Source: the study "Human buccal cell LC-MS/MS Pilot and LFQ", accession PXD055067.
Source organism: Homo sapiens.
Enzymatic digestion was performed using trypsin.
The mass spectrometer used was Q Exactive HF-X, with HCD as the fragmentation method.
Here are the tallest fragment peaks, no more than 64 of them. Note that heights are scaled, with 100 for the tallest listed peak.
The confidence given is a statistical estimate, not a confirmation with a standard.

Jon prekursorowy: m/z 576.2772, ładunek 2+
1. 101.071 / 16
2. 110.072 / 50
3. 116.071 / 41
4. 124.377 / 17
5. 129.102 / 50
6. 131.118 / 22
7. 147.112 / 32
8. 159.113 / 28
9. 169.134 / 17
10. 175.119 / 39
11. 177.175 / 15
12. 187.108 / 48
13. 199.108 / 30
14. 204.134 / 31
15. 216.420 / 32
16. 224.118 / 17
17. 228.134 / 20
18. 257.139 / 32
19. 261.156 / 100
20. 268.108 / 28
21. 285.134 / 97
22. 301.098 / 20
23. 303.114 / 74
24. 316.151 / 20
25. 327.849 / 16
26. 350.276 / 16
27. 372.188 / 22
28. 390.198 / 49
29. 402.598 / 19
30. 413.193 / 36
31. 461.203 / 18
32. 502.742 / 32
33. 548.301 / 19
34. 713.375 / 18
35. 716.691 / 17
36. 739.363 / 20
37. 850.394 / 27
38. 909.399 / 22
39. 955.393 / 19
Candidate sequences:
#1 FHQYSVEGGK (prob. 99%)
Monoisotopic mass: 1150.5407 Da | Share of listed intensity explained: 54% | Backbone bonds with an ion: 7 of 9 | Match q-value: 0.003 | Source protein: Protein S100-A14 (S100A14, Q9HCY8) | Residues: 29-38 | Specificity: one end was not made by the enzyme | Residues the ladder does not order: Y4-V6
Fragment ions:
| m/z | ion |
|---|---|
| 147.112 | y1 +K |
| 204.134 | y2 +G |
| 261.156 | y3 +G |
| 390.198 | y4 +E |
| 739.363 | y7 +YSV |
| 502.742 | y9++ +HQ |
| 285.134 | b2 +FH |
| 413.193 | b3 +Q |
| 129.102 | y1-H2O |
| 187.108 | y2-NH3 |
| 372.188 | y4-H2O |
| 850.394 | y8-NH3 |
| 257.139 | a2 |
| 316.151 | int. SVE |
| 101.071 | imm. Q |
| 110.072 | imm. H |